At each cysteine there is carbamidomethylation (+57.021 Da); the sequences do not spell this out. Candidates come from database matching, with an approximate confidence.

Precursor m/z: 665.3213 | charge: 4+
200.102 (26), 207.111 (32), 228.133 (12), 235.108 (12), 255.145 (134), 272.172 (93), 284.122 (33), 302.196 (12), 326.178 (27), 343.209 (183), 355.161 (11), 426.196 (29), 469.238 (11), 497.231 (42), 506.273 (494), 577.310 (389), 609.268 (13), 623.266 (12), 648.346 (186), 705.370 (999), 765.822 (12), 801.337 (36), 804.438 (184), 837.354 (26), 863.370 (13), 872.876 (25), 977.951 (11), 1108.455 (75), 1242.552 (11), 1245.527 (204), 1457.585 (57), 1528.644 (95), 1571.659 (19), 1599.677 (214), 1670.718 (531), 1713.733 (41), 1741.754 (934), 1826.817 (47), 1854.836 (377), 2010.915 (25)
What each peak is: 272.17 -> y2 +PR | 343.21 -> y3 +A | 506.27 -> y4 +Y | 577.31 -> y5 +A | 648.35 -> y6 +A | 705.37 -> y7 +G | 804.44 -> y8 +V | 1245.53 -> b11 | 623.27 -> b11^2 | 1528.64 -> b14 +PDA | 1599.68 -> b15 +A | 1670.72 -> b16 +A | 1741.75 -> b17 +A | 1854.84 -> b18 +L | 2010.92 -> b20 +VG | 255.15 -> y2-NH3 | 200.10 -> int GAA | 207.11 -> int AY-CO | 228.13 -> int NI | 235.11 -> int AY | 284.12 -> int PDA | 355.16 -> int PDAA | 426.20 -> int PDAAA
Call: ADQGQHDENIHPDAAAALVGAAYAPR, 0.99
Modifications: none; Precursor error: -0.8 ppm; Explained intensity: 92%; Backbone bonds with an ion: 12 of 25; Species: Verticillium dahliae

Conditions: Organism(s): Verticillium dahliae JR2. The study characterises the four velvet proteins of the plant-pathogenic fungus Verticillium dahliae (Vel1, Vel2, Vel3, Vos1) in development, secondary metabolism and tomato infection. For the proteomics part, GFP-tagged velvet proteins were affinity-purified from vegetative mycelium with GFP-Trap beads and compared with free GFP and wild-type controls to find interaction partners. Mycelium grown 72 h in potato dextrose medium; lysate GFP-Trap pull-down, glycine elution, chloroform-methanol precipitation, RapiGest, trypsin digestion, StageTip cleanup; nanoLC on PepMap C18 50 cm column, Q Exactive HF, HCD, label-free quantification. Experimental condition: strain: JR2; material: mycelium; medium: potato dextrose medium; time: 72 h growth; extract: GFP-Trap affinity pull-down. enzyme=trypsin. The instrument used was Q Exactive HF. Note that fragments of known charge are reported as if singly charged.